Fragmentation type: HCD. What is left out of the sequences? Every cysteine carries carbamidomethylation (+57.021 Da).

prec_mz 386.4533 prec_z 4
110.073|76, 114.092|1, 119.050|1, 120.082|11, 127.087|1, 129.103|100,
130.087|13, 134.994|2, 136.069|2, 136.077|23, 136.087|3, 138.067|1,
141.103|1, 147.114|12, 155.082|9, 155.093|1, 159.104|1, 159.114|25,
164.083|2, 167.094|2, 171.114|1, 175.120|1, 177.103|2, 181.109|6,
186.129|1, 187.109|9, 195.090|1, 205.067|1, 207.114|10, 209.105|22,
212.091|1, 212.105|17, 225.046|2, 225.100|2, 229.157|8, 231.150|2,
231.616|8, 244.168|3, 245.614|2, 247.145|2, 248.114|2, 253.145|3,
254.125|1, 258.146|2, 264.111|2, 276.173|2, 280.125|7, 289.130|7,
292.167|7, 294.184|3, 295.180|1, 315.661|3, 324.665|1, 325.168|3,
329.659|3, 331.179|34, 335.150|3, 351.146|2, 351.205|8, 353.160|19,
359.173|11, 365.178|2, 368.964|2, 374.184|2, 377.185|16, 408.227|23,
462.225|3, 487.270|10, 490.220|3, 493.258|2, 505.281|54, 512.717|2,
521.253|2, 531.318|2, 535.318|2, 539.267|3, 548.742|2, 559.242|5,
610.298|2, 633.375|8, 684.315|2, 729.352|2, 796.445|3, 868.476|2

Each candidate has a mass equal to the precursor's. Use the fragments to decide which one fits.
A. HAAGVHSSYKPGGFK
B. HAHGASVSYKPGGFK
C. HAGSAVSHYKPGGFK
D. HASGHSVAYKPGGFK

D: HASGHSVAYKPGGFK. The counts of b and y ions that match are 10 for A, 10 for B, 12 for C and 14 for D.

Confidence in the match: confident
Ions assigned: {"imm(H)": 110.073, "imm(F)": 120.082, "internal PG-CO": 127.087, "y1-H2O": 129.103, "y1-NH3": 130.087, "imm(Y)": 136.077, "y1": 147.114, "internal PG": 155.082, "internal SV-CO": 159.114, "internal GH-CO": 167.094, "internal VA": 171.114, "a2": 181.109, "internal SV": 187.109, "internal GH": 195.090, "b2": 209.105, "internal PGG": 212.105, "internal HS": 225.100, "b5 2+": 245.614, "y5 2+": 253.145, "internal SVA": 258.146, "y2-H2O": 276.173, "b6-H2O 2+": 280.125, "b6 2+": 289.130, "internal YK": 292.167, "y2": 294.184, "a4": 325.168, "b7-H2O 2+": 329.659, "b4-H2O": 335.150, "y3": 351.205, "b4": 353.160, "internal PGGF": 359.173, "b8-H2O 2+": 365.178, "b8 2+": 374.184, "y4": 408.227, "a5": 462.225, "b5": 490.220, "y5": 505.281, "b6-H2O": 559.242, "y6": 633.375, "b8-H2O": 729.352, "y7": 796.445}